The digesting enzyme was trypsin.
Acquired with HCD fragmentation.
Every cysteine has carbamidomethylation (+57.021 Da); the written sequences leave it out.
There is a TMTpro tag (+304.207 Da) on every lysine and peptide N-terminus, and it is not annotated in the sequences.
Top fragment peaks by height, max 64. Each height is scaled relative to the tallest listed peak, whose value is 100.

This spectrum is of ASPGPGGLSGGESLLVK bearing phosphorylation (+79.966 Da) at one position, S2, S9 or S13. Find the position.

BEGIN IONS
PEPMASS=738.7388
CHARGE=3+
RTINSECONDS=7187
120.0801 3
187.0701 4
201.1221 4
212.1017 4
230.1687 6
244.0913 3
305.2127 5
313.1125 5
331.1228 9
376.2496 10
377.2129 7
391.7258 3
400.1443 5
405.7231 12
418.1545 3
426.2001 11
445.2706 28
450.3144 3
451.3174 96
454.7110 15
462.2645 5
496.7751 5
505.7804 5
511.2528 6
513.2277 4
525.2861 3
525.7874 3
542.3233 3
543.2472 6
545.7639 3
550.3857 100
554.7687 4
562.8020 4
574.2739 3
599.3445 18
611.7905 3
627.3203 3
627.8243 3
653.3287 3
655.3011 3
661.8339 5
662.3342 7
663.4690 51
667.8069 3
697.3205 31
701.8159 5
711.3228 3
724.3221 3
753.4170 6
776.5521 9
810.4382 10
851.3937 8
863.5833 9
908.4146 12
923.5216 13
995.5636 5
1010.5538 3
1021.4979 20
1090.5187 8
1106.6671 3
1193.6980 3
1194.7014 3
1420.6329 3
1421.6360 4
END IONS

Result: site S2, AS(+79.97)PGPGGLSGGESLLVK. The evidence from b4 at 697.3205, b7 at 908.4146 and b8 at 1021.4979 fits S2 and not S9. The ions b4 at 697.3205, b7 at 908.4146 and b8 at 1021.4979 fit S2 and not S13.

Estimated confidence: 99%
Fragment matches:
| m/z | ion |
|---|---|
| 187.0701 | int GE |
| 201.1221 | int LS |
| 212.1017 | int GPG |
| 244.0913 | int GGE |
| 305.2127 | intact tag |
| 331.1228 | int SGGE |
| 376.2496 | b1 |
| 445.2706 | b2-H3PO4 |
| 451.3174 | y1 |
| 542.3233 | b3-H3PO4 |
| 543.2472 | b2 |
| 550.3857 | y2 |
| 599.3445 | b4-H3PO4 |
| 663.4690 | y3 |
| 697.3205 | b4 |
| 753.4170 | b6-H3PO4 |
| 776.5521 | y4 |
| 810.4382 | b7-H3PO4 |
| 851.3937 | b6 |
| 863.5833 | y5 |
| 908.4146 | b7 |
| 923.5216 | b8-H3PO4 |
| 1010.5538 | b9-H3PO4 |
| 1021.4979 | b8 |
| 1090.5187 | b9-H2O |
| 1106.6671 | y8 |
| 1193.6980 | y9 |
| 1194.7014 | y9 M+1 |
| 1420.6329 | b13-H2O |
| 1421.6360 | b13-H2O M+1 |